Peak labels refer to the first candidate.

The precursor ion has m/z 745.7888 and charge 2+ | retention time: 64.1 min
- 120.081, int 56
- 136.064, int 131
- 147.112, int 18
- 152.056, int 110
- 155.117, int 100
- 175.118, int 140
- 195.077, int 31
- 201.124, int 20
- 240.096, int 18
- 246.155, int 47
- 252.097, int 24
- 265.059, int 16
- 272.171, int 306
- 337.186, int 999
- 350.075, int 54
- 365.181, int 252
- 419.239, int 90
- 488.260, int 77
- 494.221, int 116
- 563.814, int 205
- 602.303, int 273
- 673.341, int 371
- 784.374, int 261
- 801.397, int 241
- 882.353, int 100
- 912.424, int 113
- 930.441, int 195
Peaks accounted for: 120.08 = Imm-F, 175.12 = y1, 252.10 = b3-H3PO4, 272.17 = y2, 350.08 = b3, 365.18 = b4-H3PO4, 419.24 = y3, 488.26 = y4-H3PO4, 494.22 = b5-H3PO4, 602.30 = y5-H3PO4, 673.34 = y6-H3PO4, 801.40 = y7-H3PO4, 882.35 = y7-NH3, 930.44 = y8-H3PO4
Proposed peptide: (pyro)-QAS(ph)LEQANS(ph)FPR (prob. 0.99)
Theoretical neutral mass: 1489.5640 Da
Precursor mass error: -0.6 ppm
Share of listed intensity explained: 53%
Cleavages seen: 4 of 11
Taxon: Homo sapiens
Order taken from the database: Q1-S3, L4-S9

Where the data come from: The biological source of the sample is Homo sapiens. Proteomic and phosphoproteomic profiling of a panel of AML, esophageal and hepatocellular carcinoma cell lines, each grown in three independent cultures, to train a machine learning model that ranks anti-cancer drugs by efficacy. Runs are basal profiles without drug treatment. Sample conditions: material: cancer cell line. Digested with trypsin. Acquisition was done on Q Exactive Plus.